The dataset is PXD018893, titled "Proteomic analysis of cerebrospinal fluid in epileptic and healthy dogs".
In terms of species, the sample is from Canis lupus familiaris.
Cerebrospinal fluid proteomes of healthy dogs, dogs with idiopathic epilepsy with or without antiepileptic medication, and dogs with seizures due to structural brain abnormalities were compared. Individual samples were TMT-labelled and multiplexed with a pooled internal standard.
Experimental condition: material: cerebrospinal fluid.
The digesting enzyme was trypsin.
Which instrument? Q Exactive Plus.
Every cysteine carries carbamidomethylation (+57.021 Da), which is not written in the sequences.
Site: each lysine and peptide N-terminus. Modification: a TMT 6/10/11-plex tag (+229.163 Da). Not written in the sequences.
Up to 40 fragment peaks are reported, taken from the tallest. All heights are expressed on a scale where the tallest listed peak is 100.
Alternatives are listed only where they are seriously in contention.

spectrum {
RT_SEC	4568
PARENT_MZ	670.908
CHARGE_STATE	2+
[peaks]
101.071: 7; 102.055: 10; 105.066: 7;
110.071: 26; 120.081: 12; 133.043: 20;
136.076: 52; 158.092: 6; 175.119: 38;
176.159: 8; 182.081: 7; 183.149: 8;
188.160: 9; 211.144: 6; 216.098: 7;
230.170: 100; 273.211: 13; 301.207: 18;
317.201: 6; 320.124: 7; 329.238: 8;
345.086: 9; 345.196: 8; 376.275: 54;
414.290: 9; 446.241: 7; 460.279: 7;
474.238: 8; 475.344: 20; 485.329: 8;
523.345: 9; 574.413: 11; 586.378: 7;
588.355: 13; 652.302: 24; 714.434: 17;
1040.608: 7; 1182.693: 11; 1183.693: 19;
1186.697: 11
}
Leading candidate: ALATQPLLER (confidence 99%)
PTMs: only the fixed ones
Molecular formula: C57[13C]4H106N15[15N]O17
Calculated mass: 1339.8026 Da
Explained intensity: 38%
Cleavages seen: 6 of 9
Specificity: one end was not made by the enzyme
Residues the ladder does not order: P6-E9
Interpreted peaks: 101.071 (imm. Q), 102.055 (imm. E), 158.092 (y1-NH3), 175.119 (y1), 230.170 (intact tag), 273.211 (a1), 301.207 (b1), 414.290 (b2), 485.329 (b3), 586.378 (b4), 714.434 (b5), 1040.608 (y9)